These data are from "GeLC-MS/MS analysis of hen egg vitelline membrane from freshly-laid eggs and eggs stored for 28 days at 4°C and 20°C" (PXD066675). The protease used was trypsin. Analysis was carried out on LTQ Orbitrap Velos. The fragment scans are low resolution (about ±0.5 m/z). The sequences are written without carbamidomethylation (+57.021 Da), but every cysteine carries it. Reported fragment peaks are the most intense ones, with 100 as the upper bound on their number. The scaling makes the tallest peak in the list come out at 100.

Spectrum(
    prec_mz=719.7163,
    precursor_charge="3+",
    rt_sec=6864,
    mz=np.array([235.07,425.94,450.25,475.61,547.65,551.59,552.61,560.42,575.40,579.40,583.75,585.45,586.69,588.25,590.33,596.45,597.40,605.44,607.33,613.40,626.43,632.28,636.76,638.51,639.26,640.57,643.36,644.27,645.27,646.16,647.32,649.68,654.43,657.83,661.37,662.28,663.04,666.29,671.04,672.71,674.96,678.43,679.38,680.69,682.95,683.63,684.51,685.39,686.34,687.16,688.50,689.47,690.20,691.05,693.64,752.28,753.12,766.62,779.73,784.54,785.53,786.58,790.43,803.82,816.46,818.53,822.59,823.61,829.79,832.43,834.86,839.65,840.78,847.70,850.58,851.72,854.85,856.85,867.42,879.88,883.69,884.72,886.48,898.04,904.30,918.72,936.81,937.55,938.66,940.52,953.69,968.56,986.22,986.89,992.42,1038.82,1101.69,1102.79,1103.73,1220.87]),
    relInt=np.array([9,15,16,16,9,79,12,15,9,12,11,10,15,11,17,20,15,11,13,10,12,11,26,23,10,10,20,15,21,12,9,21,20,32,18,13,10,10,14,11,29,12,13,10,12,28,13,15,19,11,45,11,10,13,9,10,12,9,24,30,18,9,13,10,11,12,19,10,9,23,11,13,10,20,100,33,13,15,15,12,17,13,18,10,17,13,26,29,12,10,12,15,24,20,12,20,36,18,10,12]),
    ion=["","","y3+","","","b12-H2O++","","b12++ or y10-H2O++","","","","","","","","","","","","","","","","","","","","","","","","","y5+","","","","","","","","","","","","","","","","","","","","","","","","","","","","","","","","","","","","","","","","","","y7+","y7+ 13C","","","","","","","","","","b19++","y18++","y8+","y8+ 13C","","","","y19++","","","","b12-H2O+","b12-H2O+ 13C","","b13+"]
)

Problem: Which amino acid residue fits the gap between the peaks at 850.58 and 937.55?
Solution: The residue matching the gap of 86.97 is serine (S), residue mass 87.03.

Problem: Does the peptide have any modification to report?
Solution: No modifications to list.

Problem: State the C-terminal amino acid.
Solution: R, arginine.

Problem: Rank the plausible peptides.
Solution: SVVTAGSIASFVTSPVGFQFR, 99%